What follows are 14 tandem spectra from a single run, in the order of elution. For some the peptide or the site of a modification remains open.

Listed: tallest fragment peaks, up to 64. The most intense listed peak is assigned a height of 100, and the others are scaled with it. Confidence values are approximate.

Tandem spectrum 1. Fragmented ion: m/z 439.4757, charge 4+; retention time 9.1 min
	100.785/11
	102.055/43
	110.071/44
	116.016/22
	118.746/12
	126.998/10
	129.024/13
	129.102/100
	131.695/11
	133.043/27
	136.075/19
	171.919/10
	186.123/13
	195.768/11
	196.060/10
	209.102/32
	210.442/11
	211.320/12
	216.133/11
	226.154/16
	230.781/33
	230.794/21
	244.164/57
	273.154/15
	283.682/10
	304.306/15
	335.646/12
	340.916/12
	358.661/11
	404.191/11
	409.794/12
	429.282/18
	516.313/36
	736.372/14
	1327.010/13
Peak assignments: 244.164 = y2 | 429.282 = y4 | 516.313 = y5 | 209.102 = b2 | 736.372 = b7 | 129.102 = y1-H2O | 226.154 = y2-H2O | 273.154 = internal SGK | 102.055 = Imm-E | 110.071 = Imm-H | 133.043 = Imm-C(cam)
Putative peptide: HALKNGDIC[+57.0215]ETSGKPK
Probability correct: 90%
Chemical formula: C73H123N23O25S
Cleavages seen: 5 of 15
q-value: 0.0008
Order not shown by the fragments: H1-A2, L3-D7, I8-T11, G13-K14, P15-K16

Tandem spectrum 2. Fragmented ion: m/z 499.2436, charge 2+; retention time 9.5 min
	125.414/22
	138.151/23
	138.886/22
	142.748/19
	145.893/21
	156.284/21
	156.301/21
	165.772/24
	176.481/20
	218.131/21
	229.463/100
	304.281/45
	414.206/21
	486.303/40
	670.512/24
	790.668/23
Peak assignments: 414.206 = b3
Putative peptide: RQEENHGK
Probability correct: 60%
Could also be: anything else - 40%

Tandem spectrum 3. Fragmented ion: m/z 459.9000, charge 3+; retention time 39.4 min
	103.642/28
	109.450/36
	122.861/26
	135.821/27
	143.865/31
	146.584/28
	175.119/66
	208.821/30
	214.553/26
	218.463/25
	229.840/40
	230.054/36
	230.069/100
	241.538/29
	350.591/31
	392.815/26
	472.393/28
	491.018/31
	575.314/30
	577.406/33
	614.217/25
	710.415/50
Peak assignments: nothing assigned
Putative peptide: no confident match

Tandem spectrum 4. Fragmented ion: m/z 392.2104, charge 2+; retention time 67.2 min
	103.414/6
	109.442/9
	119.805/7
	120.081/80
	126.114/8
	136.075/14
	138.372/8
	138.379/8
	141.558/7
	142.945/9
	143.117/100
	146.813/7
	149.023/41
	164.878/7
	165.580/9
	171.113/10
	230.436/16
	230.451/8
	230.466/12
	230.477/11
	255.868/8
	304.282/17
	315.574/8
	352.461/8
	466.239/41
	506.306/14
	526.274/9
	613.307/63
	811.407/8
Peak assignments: 466.239 = y4 | 613.307 = y5 | 171.113 = b2 | 143.117 = a2 | 120.081 = Imm-F
Putative peptide: GIFGFRS
Probability correct: 85%
Could also be: anything else - 15%
Chemical formula: C37H54N10O9
Cleavages seen: 2 of 6
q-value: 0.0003
Order not shown by the fragments: G1-I2, G4-S7

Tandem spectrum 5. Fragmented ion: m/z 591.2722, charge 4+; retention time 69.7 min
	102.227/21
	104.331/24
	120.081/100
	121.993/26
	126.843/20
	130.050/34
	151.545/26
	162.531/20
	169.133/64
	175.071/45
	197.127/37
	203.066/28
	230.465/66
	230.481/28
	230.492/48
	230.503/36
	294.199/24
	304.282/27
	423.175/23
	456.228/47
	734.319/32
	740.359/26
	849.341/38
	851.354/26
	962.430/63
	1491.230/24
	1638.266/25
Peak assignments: 456.228 = y4 | 734.319 = y6 | 849.341 = y7 | 962.430 = y8 | 203.066 = b2 | 175.071 = a2 | 120.081 = Imm-F
Putative peptide: DSFDDRGPSLNPVLDYDHGSR
Probability correct: 90%
Chemical formula: C100H148N30O37
Cleavages seen: 5 of 20
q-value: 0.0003
Order not shown by the fragments: D1-S2, F3-V13, Y16-D17, H18-R21

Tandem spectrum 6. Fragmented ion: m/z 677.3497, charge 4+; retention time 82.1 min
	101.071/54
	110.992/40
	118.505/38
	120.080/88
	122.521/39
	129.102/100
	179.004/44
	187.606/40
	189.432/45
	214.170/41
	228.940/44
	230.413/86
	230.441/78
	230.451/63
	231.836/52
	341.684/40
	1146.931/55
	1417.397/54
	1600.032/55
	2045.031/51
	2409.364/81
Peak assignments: nothing assigned
Putative peptide: no peptide assigned

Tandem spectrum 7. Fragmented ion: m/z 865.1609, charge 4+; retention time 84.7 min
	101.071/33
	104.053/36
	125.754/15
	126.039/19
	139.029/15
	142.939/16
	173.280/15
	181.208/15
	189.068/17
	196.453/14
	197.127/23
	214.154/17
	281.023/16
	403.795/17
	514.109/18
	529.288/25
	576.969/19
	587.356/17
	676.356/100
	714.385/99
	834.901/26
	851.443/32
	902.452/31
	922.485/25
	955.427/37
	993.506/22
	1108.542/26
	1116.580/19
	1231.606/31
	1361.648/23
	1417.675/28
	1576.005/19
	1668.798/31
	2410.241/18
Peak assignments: 714.385 = y6 | 851.443 = y7 | 922.485 = y8 | 1108.542 = y10 | 1668.798 = y15 | 834.901 = y15^2 | 529.288 = b5 | 676.356 = b6 | 902.452 = b8 | 1116.580 = b10 | 1231.606 = b11 | 1417.675 = b13 | 189.068 = internal GM | 101.071 = Imm-Q | 104.053 = Imm-M
Putative peptide: VRAAMFPETLDEGMQIPSTQFDAAHPTNVQR
Probability correct: 90%
Chemical formula: C149H233N43O48S2
Cleavages seen: 11 of 30
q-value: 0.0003
Order not shown by the fragments: V1-M5, P7-E8, T9-L10, E12-G13, M14-I16, P17-F21, D22-A23, P26-R31

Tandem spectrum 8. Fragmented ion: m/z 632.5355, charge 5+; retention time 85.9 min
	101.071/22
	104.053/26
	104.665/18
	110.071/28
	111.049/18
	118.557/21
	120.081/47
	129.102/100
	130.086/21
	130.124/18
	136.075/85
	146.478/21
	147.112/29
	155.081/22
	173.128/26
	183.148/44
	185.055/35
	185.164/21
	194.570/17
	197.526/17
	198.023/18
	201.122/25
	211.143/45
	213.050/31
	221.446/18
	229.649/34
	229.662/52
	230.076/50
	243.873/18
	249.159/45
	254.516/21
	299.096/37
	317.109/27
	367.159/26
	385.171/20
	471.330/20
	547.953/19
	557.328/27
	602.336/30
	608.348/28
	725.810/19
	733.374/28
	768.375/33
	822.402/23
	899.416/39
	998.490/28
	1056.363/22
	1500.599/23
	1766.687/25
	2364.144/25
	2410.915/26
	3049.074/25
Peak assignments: 147.112 = y1 | 608.348 = y6 | 768.375 = y7 | 899.416 = y8 | 998.490 = y9 | 230.076 = b2 | 317.109 = b3 | 129.102 = y1-H2O | 130.086 = y1-NH3 | 213.050 = b2-NH3 | 299.096 = b3-H2O | 104.053 = Imm-M | 110.071 = Imm-H
Putative peptide: DNSILPPLDKEKGETLLSPLVMC[+57.0215]GPHGLK
Probability correct: 90%
Chemical formula: C139H232N36O43S2
Cleavages seen: 7 of 28
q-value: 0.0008
Order not shown by the fragments: D1-N2, I4-L20, G24-L28

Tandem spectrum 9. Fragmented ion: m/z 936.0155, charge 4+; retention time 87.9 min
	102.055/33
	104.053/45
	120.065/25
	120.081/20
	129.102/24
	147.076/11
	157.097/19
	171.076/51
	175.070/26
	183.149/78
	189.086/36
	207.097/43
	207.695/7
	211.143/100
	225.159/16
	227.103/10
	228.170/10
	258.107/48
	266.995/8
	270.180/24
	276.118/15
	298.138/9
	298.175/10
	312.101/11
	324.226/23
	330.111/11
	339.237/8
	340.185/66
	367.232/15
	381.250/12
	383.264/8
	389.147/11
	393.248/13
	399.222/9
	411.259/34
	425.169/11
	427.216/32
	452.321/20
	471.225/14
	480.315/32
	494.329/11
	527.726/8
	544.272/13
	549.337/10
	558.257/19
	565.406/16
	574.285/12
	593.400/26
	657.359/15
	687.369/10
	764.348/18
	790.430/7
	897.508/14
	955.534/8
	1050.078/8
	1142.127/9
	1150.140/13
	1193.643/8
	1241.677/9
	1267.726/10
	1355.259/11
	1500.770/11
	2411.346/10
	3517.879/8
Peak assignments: 120.065 = y1 | 207.097 = y2 | 425.169 = y4 | 764.348 = y7 | 157.097 = b2 | 270.180 = b3 | 367.232 = b4 | 480.315 = b5 | 593.400 = b6 | 102.055 = y1-H2O | 189.086 = y2-H2O | 276.118 = y3-H2O | 129.102 = a2 | 339.237 = a4 | 452.321 = a5 | 565.406 = a6 | 298.138 = internal PEA | 298.175 = internal LSP | 324.226 = internal LPL | 340.185 = internal PLE | 381.250 = internal GLPL | 411.259 = internal PLLS | 427.216 = internal LSPE | 471.225 = internal PLEM | 544.272 = internal PEAFV | 558.257 = internal PLEMS | 657.359 = internal PEAFVL | 104.053 = Imm-M | 120.081 = Imm-F
Putative peptide: VGLPLLSPEFLLTGVLKQEAKPEAFVLSPLEMSST
Probability correct: 90%
Chemical formula: C173H282N38O51S
Cleavages seen: 9 of 34
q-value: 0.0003
Order not shown by the fragments: V1-G2, S7-S28, P29-E31, M32-S33

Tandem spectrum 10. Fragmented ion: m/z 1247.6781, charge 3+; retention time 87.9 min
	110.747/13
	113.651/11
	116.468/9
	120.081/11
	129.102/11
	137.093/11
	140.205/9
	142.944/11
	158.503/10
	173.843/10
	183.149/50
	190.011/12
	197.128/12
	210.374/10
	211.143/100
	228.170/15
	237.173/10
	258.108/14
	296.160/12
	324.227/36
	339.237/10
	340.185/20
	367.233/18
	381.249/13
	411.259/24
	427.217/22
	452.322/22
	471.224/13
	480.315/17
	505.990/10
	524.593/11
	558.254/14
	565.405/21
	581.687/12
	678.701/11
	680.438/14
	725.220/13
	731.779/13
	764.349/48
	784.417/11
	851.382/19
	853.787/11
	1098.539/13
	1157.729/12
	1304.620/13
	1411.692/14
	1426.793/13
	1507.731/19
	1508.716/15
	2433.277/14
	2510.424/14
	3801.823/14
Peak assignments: 764.349 = y7 | 851.382 = y8 | 1507.731 = y14 | 367.233 = b4 | 480.315 = b5 | 680.438 = b7 | 129.102 = a2 | 339.237 = a4 | 452.322 = a5 | 120.081 = Imm-F
Putative peptide: VGLPLLSPEFLLTGVLKQEAKPEAFVLSPLEMSST
Probability correct: 60%
Could also be: anything else - 40%

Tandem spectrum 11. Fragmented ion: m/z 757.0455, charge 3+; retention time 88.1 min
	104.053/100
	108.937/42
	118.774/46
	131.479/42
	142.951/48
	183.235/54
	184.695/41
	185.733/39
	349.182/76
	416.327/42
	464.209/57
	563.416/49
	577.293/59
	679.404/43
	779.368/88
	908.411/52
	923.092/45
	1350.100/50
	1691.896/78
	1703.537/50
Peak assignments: 349.182 = y3 | 464.209 = y4 | 577.293 = y5 | 779.368 = y7 | 908.411 = y8 | 104.053 = Imm-M
Putative peptide: VFQSLSLAVDGLMEMALDSSR
Probability correct: 90%
Chemical formula: C97H161N25O33S2
Cleavages seen: 5 of 20
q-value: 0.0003
Order not shown by the fragments: V1-M13, M15-A16, S19-R21

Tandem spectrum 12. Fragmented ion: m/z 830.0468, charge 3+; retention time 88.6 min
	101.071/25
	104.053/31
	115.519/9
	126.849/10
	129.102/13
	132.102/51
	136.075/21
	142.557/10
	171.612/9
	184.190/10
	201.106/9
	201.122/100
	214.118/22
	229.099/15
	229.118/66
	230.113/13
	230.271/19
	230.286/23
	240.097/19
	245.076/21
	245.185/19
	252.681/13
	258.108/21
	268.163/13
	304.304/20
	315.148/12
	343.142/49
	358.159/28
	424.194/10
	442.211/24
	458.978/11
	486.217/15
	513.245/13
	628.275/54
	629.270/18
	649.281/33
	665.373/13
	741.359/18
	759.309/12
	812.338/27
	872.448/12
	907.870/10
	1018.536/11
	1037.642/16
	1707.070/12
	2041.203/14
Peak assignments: 132.102 = y1 | 245.185 = y2 | 872.448 = y8 | 229.118 = b2 | 358.159 = b3 | 486.217 = b4 | 649.281 = b5 | 812.338 = b6 | 201.122 = a2 | 201.106 = internal MP-CO | 214.118 = internal NV | 229.099 = internal MP | 230.113 = internal TQ | 240.097 = internal EQ-H2O | 245.076 = internal DE | 258.108 = internal EQ | 343.142 = internal PMN | 442.211 = internal PMNV | 513.245 = internal PMNVA | 628.275 = internal PMNVAD | 101.071 = Imm-Q | 104.053 = Imm-M | 136.075 = Imm-Y
Putative peptide: DIEQYYSTQIDEMPMNVADLI
Probability correct: 90%
Chemical formula: C108H166N24O39S2
Cleavages seen: 8 of 20
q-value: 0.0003
Order not shown by the fragments: D1-I2, S7-M13, P14-D19

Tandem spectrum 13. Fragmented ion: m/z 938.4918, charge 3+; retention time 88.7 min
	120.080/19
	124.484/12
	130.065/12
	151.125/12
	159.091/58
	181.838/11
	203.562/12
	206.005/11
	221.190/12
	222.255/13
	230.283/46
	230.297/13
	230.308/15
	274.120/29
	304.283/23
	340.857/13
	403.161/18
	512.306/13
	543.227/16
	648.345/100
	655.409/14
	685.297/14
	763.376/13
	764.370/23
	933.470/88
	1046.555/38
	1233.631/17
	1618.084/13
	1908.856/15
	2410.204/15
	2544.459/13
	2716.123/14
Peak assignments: 648.345 = y5 | 763.376 = y6 | 933.470 = y8 | 1046.555 = y9 | 274.120 = b2 | 403.161 = b3 | 120.080 = Imm-F | 159.091 = Imm-W
Putative peptide: IC[+57.0215]EPIDGIDAVLIATWLGLDPTQFR
Probability correct: 90%
Chemical formula: C128H201N31O38S
Cleavages seen: 6 of 24
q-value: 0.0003
Order not shown by the fragments: I1-C2, P4-W16, G18-L19, P21-R25

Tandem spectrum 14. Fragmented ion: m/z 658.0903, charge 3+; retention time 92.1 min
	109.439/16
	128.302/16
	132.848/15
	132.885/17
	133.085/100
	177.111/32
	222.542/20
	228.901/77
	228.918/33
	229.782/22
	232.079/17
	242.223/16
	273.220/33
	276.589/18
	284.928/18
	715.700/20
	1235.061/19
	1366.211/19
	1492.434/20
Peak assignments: nothing assigned
Putative peptide: no reliable match

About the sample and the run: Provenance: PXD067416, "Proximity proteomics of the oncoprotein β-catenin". In terms of species, the sample is from Homo sapiens. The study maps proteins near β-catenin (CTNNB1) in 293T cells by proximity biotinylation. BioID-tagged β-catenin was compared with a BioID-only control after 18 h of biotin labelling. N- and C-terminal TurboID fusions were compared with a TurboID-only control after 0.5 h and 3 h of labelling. Experimental condition: strain: HEK293T; material: cells, streptavidin pull-down of biotinylated proteins; treatment: biotin; dose: 500 µM biotin; time: 3 h biotin labelling; medium: DMEM with 10% fetal bovine serum. The proteins underwent trypsin digestion. Measured on LTQ Orbitrap Velos (HCD).